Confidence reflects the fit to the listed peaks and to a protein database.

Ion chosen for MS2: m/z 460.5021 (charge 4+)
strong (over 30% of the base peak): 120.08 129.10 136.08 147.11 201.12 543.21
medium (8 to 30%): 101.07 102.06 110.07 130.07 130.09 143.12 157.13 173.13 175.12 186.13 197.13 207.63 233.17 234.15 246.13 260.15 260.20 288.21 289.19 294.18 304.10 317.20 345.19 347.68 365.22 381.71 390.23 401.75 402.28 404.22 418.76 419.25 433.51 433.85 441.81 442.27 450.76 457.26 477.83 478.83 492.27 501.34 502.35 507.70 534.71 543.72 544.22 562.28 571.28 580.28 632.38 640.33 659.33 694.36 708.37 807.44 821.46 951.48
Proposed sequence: SRTPETAIDKEVFAFK
Certainty: 0.90
Other contenders: none
Formula: C83H131N21O26; Calculated monoisotopic mass: 1837.9574 Da; Matched intensity: 30%; Backbone bonds with an ion: 6 of 15; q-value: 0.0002; From protein: ABC1 family protein YPL109C, mitochondrial (YPL109C, Q02981); Location: 515-530; Observed mass: 1837.979 Da; Stretches of unproven order: S1-T3, P4-E5, T6-I8, D9-F13
Ions assigned:
  102.06 immonium E
  120.08 immonium F
  129.10 y_1-H2O
  130.09 y_1-NH3
  147.11 y_1
  294.18 y_2
  317.20 a_3
  345.19 b_3
  365.22 y_3
  492.27 y_8 2+
  571.28 b_5

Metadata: This one is from Saccharomyces cerevisiae. Sample details: material: mitochondria; genotype: fmp40 deletion; method: Orbitrap Exploris 480, DDA positive mode. Proteolysis was carried out with trypsin. Fragment ions were generated by HCD.